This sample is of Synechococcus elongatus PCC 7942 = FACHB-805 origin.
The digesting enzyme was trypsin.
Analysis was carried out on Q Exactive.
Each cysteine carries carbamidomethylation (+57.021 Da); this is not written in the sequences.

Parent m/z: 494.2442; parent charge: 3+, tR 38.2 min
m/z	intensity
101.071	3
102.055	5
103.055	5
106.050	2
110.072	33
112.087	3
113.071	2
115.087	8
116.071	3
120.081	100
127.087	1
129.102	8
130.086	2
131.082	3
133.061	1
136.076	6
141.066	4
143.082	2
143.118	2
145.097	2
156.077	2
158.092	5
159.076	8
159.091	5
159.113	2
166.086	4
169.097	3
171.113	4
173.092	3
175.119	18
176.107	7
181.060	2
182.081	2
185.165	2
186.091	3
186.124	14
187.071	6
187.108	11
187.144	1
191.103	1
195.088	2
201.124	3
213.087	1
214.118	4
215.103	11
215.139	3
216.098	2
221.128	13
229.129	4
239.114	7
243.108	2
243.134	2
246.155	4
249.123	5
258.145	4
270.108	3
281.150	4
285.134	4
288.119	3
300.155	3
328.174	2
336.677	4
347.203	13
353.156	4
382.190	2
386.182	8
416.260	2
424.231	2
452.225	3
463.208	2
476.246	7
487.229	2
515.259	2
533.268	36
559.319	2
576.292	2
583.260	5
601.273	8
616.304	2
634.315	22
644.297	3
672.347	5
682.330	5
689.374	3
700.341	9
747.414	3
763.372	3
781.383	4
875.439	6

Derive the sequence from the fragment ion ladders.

The precursor ion at m/z 494.2442 carries charge 3+, so its neutral mass is 1479.711 Da.

The y series goes from the C-terminus, and its starting value is water plus a proton (19.018):
y1 175.119: +156.101 = R
y2 246.155: +71.036 = A
y3 347.203: +101.048 = T
y4 476.246: +129.043 = E
y5 533.268: +57.022 = G
y6 634.315: +101.047 = T
y7 781.383: +147.068 = F
Interval from the last y ion to the full peptide (MH+): 699.34 = a gap, left open

Starting from a proton (1.007), the b series reads from the N-terminus:
b2 249.123: +248.116 = a gap that could be F + T
b3 386.182: +137.059 = H
b4 487.229: +101.047 = T
b? 601.273: +114.044 = maybe N, or G + G
b? 700.341: +99.068 = V

The steps fix [248.116]HT[114.044]VFTGETAR, where a mass stands for residues that they leave open.

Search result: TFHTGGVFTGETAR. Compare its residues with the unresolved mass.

The gap of 248.116 is TF, calculated 248.116.
The gap of 114.044 is GG, calculated 114.043.
The peptide's calculated mass is 1479.711 Da.

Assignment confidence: very high
Matched peaks: 175.119 is y(1), 246.155 is y(2), 347.203 is y(3), 476.246 is y(4), 533.268 is y(5), 634.315 is y(6), 781.383 is y(7), 249.123 is b(2), 386.182 is b(3), 487.229 is b(4), 601.273 is b(6), 700.341 is b(7), 158.092 is y(1)-17, 229.129 is y(2)-17, 515.259 is y(5)-18, 616.304 is y(6)-18, 763.372 is y(7)-18, 382.190 is y(7)-18(2+), 583.260 is b(6)-18, 682.330 is b(7)-18, 221.128 is a(2), 672.347 is a(7), 131.082 is internal TG-28, 141.066 is internal TG-18, 145.097 is internal TA-28, 159.076 is internal TG, 173.092 is internal TA, 187.071 is internal GE, 214.118 is internal GGV, 216.098 is internal TGG, 239.114 is internal HT, 270.108 is internal TGE-18, 285.134 is internal FH, 288.119 is internal TGE, 353.156 is internal HTGG, 102.055 is imm(E), 110.072 is imm(H), 112.087 is imm(R-17), 120.081 is imm(F)